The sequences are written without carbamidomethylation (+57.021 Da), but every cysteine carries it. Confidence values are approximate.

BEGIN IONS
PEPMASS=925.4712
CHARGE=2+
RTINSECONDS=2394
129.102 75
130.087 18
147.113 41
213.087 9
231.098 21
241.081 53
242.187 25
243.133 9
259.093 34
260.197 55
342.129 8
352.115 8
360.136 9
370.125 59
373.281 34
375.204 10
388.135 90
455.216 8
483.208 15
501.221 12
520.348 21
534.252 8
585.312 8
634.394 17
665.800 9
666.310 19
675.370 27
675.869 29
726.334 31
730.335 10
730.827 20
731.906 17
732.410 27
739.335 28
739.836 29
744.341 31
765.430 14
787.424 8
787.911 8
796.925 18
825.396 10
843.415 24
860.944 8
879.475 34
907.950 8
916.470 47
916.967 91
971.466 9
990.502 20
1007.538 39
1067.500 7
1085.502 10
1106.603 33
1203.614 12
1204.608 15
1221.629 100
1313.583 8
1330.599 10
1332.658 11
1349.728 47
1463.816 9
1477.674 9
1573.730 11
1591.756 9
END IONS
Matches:
1) EEELKDVQNMNFLLK, probability 99%
Mods: none
Monoisotopic mass: 1848.9292 Da
Error: -0.7 ppm
Share of listed intensity explained: 93%
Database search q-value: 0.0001
Order taken from the database: none
Assigned peaks: 129.10 = y_1-H2O, 130.09 = y_1-NH3, 147.11 = y_1, 231.10 = a_2, 241.08 = b_2-H2O, 242.19 = y_2-H2O, 243.13 = int. EL, 259.09 = b_2, 260.20 = y_2, 360.14 = a_3, 370.13 = b_3-H2O, 373.28 = y_3, 375.20 = int. NFL, 388.14 = b_3, 483.21 = b_4-H2O, 501.22 = b_4, 520.35 = y_4, 534.25 = b_9-H2O²⁺, 634.39 = y_5, 665.80 = b_11²⁺, 675.37 = y_11²⁺, 675.87 = y_11²⁺ iso1, 726.33 = b_6-H2O, 730.34 = b_12-H2O²⁺, 730.83 = b_12-NH3²⁺, 731.91 = y_12²⁺, 732.41 = y_12²⁺ iso1, 739.34 = b_12²⁺, 739.84 = b_12²⁺ iso1, 744.34 = b_6, 765.43 = y_6, 787.42 = y_13-H2O²⁺, 787.91 = y_13-NH3²⁺, 825.40 = b_7-H2O, 843.42 = b_7, 860.94 = y_14²⁺, 879.48 = y_7, 916.47 = precursor-H2O²⁺, 916.97 = precursor-NH3²⁺, 971.47 = b_8, 990.50 = y_8-NH3, 1007.54 = y_8, 1067.50 = b_9-H2O, 1085.50 = b_9, 1106.60 = y_9, 1203.61 = y_10-H2O, 1204.61 = y_10-NH3, 1221.63 = y_10, 1313.58 = b_11-NH3, 1330.60 = b_11, 1349.73 = y_11, 1477.67 = b_12, 1573.73 = b_13-NH3

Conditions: organism=Mus musculus. Proximity labelling study identifying proteins near mitofusin 2: biotinylated proteins from mouse B16F10 melanoma cells stably expressing TurboID-MFN2 were enriched on streptavidin beads and analysed by proteomics. Sample conditions: strain: B16F10; material: cells; genotype: stable expression of TurboID-MFN2; extract: streptavidin pull-down of biotinylated proteins. Protease used: trypsin. Mass spectrometer Q Exactive, fragmentation HCD.